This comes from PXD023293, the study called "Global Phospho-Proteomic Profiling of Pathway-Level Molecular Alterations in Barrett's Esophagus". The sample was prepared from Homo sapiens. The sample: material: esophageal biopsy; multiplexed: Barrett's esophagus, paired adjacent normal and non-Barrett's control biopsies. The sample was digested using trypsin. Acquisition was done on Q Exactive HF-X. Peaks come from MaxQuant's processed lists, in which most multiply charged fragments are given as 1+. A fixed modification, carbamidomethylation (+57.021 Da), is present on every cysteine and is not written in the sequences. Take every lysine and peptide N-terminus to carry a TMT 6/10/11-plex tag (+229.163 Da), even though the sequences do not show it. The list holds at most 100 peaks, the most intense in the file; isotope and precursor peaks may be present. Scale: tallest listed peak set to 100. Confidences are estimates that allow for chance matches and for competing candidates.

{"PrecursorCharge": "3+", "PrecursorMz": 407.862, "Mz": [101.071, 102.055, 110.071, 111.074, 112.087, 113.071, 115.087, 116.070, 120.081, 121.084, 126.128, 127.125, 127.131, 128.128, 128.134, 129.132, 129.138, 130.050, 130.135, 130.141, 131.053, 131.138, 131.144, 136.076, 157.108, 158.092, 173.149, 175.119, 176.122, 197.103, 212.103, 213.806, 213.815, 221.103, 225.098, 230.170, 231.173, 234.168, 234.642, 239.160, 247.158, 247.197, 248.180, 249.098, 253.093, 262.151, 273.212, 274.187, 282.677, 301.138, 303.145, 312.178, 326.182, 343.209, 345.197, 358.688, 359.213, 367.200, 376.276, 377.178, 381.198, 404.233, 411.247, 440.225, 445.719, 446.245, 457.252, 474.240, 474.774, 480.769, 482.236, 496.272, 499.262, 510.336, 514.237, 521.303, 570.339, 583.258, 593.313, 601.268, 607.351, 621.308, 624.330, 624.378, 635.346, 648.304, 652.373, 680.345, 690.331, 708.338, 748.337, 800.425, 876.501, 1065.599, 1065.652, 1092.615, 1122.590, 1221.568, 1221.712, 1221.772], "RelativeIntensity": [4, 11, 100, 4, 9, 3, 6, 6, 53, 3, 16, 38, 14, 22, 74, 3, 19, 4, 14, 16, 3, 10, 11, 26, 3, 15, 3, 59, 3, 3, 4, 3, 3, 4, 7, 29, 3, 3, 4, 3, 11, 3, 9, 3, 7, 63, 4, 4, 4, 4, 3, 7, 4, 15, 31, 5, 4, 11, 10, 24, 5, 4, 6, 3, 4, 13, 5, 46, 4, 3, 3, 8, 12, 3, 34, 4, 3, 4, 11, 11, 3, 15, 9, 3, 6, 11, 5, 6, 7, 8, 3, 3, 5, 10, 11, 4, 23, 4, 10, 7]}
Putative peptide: N(deam)EFSHDSR (99%)
Chemical formula: C48[13C]4H77N14[15N]O19 | Theoretical neutral mass: 1220.5625 Da | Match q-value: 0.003 | Organism: Homo sapiens | Precursor neutral mass: 1220.564 Da
Peak identities:
| m/z | ion |
|---|---|
| 175.119 | y1 +R |
| 262.151 | y2 +S |
| 377.178 | y3 +D |
| 514.237 | y4 +H |
| 601.268 | y5 +S |
| 301.138 | y5++ |
| 748.337 | y6 +F |
| 345.197 | b1 +N(deam) |
| 474.240 | b2 +E |
| 621.308 | b3 +F |
| 708.338 | b4 +S |
| 157.108 | y1-H2O |
| 158.092 | y1-NH3 |
| 583.258 | y5-H2O |
| 690.331 | b4-H2O |
| 446.245 | a2 |
| 593.313 | a3 |
| 680.345 | a4 |
| 1221.568 | precursor |
| 197.103 | int(SH-CO) |
| 225.098 | int(SH) |
| 253.093 | int(HD) |
| 102.055 | immonium E |
| 110.071 | immonium H |
| 112.087 | immonium R-NH3 |
| 120.081 | immonium F |
| 230.170 | intact tag |
| 126.128 | reporter |
| 127.125 | reporter |
| 127.131 | reporter |
| 128.128 | reporter |
| 128.134 | reporter |
| 129.132 | reporter |
| 129.138 | reporter |
| 130.135 | reporter |
| 130.141 | reporter |
| 131.138 | reporter |
| 131.144 | reporter |
| 111.074 | immonium H iso1 |
| 121.084 | immonium F iso1 |
| 176.122 | y1 iso1 |
| 231.173 | intact tag iso1 |